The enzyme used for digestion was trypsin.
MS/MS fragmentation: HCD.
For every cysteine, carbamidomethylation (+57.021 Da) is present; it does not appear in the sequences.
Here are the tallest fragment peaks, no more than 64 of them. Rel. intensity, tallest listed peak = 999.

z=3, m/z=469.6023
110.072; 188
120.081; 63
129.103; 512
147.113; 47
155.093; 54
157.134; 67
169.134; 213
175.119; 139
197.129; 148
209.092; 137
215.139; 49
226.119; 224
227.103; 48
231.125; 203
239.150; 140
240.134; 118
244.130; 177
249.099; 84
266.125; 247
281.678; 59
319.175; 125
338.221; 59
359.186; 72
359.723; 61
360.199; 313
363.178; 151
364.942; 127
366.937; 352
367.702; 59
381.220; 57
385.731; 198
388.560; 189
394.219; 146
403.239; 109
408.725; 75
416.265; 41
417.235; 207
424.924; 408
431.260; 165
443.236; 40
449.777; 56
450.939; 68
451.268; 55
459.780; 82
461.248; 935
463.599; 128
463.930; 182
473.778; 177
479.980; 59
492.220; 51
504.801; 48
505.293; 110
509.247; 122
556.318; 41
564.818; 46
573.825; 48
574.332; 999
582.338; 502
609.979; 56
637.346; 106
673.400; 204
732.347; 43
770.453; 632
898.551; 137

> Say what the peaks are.
  175.12 y1
  360.20 y3
  461.25 y4
  231.13 y4++
  574.33 y5
  673.40 y6
  770.45 y7
  385.73 y7++
  898.55 y8
  449.78 y8++
  582.34 y10++
  388.56 y10+++
  431.26 y11+++
  244.13 b2
  509.25 b4
  637.35 b5
  319.18 b5++
  367.70 b6++
  417.24 b7++
  473.78 b8++
  443.24 y4-H2O
  556.32 y5-H2O
  504.80 y9-H2O++
  505.29 y9-NH3++
  573.83 y10-NH3++
  226.12 b2-H2O
  227.10 b2-NH3
  363.18 b3-H2O
  492.22 b4-NH3
  359.19 b6-NH3++
  408.73 b7-NH3++
  463.60 precursor-H2O+++
  463.93 precursor-NH3+++
  169.13 internal-PV-CO
  197.13 internal-PV
  215.14 internal-LT
  266.13 internal-HQ
  394.22 internal-KHQ
  110.07 imm H

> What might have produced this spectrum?
N[+0.9840]KHQKPVLTGQR
How sure: 99%